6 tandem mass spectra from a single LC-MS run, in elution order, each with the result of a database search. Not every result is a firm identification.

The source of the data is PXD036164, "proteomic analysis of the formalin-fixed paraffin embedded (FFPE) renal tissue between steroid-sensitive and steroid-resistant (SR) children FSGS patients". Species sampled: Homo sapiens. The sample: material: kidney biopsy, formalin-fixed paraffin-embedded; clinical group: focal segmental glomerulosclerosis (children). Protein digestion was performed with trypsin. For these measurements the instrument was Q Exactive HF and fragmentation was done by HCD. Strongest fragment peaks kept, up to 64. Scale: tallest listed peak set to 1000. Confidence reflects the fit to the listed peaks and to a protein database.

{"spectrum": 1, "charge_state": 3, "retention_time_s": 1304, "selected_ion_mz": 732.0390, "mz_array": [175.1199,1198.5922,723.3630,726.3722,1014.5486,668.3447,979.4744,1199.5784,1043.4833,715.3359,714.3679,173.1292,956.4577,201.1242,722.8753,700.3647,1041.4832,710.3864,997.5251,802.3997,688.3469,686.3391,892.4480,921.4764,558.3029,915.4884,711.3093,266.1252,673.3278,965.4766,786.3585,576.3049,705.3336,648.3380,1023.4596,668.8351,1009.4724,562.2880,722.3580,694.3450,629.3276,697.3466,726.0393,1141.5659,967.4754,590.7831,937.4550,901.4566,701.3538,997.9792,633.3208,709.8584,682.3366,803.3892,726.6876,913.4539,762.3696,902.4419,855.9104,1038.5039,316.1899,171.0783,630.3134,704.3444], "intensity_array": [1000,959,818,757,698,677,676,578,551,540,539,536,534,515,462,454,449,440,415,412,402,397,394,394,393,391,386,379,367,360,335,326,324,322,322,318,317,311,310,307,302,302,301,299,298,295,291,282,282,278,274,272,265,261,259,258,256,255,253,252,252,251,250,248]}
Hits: {"ISGASEK(+14.02)DIVHSGLAYTM(+15.99)ER": "very low, 25%", "ISGASE(+14.02)KDIVHSGLAYTM(+15.99)ER": "very low, 5%", "ISGASEKD(+14.02)IVHSGLAYTM(+15.99)ER": "very low, 5%"}
The peaks do not settle the modification site.
Explained peaks under the best match: 173.1292 a2, 175.1199 y1, 201.1242 b2, 576.3049 b11^2, 590.7831 y10^2, 648.3380 b13^2, 688.3469 y12-NH3^2, 694.3450 y19^3, 726.0393 prec-H2O^3, 726.3722 prec-NH3^3, 786.3585 y6, 802.3997 b8, 915.4884 b9, 937.4550 b18-NH3^2, 956.4577 y8, 997.5251 b10-NH3, 1014.5486 b10, 1043.4833 y9

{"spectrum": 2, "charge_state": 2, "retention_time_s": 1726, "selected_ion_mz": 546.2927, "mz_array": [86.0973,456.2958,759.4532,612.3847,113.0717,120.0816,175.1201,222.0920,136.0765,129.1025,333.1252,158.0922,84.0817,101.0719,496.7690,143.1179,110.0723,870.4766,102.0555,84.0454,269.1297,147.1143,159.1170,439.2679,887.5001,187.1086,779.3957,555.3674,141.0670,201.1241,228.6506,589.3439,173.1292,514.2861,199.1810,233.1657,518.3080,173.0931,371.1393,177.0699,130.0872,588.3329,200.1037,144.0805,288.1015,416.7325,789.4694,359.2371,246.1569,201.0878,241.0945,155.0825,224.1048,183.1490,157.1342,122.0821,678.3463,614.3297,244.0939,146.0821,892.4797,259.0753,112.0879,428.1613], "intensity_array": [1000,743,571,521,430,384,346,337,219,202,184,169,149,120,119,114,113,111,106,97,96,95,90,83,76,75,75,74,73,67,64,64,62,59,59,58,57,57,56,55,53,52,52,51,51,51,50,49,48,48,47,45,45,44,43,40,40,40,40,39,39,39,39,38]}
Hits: {"(+57.02)-M(+15.99)QFGVPLAR": "high, 90%"}
Stretches of unproven order: none
Explained peaks: 84.0454 Imm-Q-NH3, 86.0973 Imm-L/I, 101.0719 Imm-Q, 112.0879 Imm-R-NH3, 120.0816 Imm-F, 158.0922 y1-NH3, 175.1201 y1, 177.0699 a1, 228.6506 y4^2, 246.1569 y2, 333.1252 b2, 359.2371 y3, 439.2679 y4-NH3, 456.2958 y4, 514.2861 prec-CH4SO^2, 555.3674 y5, 612.3847 y6, 759.4532 y7, 870.4766 y8-NH3, 887.5001 y8

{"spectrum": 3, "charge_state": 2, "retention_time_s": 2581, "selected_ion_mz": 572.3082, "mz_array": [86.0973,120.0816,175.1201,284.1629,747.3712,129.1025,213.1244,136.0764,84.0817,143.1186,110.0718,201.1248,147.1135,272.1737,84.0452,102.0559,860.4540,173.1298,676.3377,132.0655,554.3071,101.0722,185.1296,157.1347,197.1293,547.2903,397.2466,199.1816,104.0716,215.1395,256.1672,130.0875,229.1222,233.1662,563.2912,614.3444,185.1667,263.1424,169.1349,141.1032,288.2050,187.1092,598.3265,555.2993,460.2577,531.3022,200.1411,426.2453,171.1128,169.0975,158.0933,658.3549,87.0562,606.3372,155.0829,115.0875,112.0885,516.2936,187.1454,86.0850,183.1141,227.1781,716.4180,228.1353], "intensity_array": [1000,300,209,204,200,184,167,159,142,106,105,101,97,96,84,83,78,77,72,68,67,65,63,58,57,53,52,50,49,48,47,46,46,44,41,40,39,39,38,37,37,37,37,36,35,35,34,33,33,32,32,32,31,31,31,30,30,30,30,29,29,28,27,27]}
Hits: {"(+27.99)-LAAIAESGVER": "high, 85%"}
Stretches of unproven order: L1-A2, G8-E10
Explained peaks: 84.0452 Imm-E-H2O, 86.0973 Imm-L/I, 102.0559 Imm-E, 112.0885 Imm-R-NH3, 158.0933 y1-NH3, 175.1201 y1, 185.1296 a2, 201.1248 int VE-CO, 213.1244 b2, 229.1222 int VE, 256.1672 a3, 284.1629 b3, 397.2466 b4, 460.2577 y4, 547.2903 y5, 563.2912 prec-H2O^2, 676.3377 y6, 747.3712 y7, 860.4540 y8

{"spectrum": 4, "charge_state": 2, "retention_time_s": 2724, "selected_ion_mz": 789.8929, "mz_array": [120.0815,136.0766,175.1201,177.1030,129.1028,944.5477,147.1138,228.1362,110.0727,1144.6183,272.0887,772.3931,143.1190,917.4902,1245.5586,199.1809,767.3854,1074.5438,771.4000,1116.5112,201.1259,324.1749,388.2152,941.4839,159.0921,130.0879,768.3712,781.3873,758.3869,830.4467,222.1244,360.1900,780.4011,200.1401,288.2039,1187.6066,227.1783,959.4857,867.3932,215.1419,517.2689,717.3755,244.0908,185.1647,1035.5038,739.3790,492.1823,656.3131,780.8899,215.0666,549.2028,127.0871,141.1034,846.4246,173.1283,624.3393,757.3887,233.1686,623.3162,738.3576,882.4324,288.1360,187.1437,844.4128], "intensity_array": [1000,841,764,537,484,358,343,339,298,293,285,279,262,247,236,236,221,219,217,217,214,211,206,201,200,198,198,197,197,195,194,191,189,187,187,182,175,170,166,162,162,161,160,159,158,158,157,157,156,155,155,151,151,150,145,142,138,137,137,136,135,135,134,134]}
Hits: {"(+27.99)-DAGYGGLSLSIEGPSK": "high, 90%"}
Stretches of unproven order: D1-A2, S10-I11, G13-S15
Explained peaks: 129.1028 y1-H2O, 130.0879 y1-NH3, 136.0766 Imm-Y, 147.1138 y1, 215.0666 b2, 228.1362 int GGL, 244.0908 a3, 272.0887 b3, 388.2152 y4, 492.1823 b5, 517.2689 y5, 549.2028 b6, 717.3755 y7, 780.8899 prec-H2O^2, 781.3873 prec-NH3^2, 830.4467 y8, 917.4902 y9, 1144.6183 y12

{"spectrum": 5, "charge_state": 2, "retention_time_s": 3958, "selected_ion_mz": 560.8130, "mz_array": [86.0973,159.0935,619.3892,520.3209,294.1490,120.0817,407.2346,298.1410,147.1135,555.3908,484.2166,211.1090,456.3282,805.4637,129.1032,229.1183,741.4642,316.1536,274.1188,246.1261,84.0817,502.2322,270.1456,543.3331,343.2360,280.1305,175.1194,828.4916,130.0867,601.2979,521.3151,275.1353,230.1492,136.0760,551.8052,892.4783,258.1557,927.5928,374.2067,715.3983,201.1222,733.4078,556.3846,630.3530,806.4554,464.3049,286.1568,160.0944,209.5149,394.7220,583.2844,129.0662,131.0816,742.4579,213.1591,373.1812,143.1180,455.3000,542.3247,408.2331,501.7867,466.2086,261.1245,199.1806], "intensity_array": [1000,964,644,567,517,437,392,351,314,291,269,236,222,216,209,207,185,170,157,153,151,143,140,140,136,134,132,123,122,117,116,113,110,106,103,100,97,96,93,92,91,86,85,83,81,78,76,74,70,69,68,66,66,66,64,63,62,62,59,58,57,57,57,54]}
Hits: {"(+27.99)-LSSWVLLM(+15.99)K": "high, 90%"}
Stretches of unproven order: L1-S2
Explained peaks: 84.0817 Imm-K-NH3, 86.0973 Imm-L/I, 129.1032 y1-H2O, 130.0867 y1-NH3, 147.1135 y1, 159.0935 Imm-W, 201.1222 a2, 211.1090 b2-H2O, 213.1591 int VL, 229.1183 b2, 230.1492 y2-CH4SO, 246.1261 int SW-CO, 274.1188 int SW, 286.1568 int WV, 294.1490 y2, 298.1410 b3-H2O, 316.1536 b3, 343.2360 y3-CH4SO, 394.7220 y6-NH3^2, 407.2346 y3, 484.2166 b4-H2O, 502.2322 b4, 520.3209 y4, 551.8052 prec-H2O^2, 555.3908 y5-CH4SO, 583.2844 b5-H2O, 601.2979 b5, 619.3892 y5, 741.4642 y6-CH4SO, 805.4637 y6, 892.4783 y7

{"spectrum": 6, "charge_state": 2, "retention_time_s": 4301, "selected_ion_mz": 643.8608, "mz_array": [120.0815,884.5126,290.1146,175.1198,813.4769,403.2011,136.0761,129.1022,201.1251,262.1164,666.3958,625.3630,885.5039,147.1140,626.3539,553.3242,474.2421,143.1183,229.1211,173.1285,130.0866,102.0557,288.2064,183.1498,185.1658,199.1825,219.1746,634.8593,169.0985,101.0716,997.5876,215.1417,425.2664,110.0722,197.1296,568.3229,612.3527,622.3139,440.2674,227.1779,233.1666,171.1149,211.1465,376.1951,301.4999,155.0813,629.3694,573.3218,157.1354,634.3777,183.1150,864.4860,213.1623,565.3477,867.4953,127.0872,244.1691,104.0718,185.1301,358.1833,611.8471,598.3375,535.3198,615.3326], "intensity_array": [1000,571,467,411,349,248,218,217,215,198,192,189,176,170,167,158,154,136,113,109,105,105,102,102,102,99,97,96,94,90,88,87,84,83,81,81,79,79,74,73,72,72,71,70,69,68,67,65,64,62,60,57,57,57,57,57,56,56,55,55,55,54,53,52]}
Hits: {"(+27.99)-NFLAFIQHLR": "high, 90%"}
Stretches of unproven order: N1-F2
Explained peaks: 101.0716 Imm-Q, 110.0722 Imm-H, 120.0815 Imm-F, 157.1354 int LA-CO, 175.1198 y1, 185.1301 int LA, 262.1164 a2, 288.2064 y2, 290.1146 b2, 403.2011 b3, 425.2664 y3, 474.2421 b4, 553.3242 y4, 634.8593 prec-H2O^2, 666.3958 y5, 813.4769 y6, 867.4953 y7-NH3, 884.5126 y7, 997.5876 y8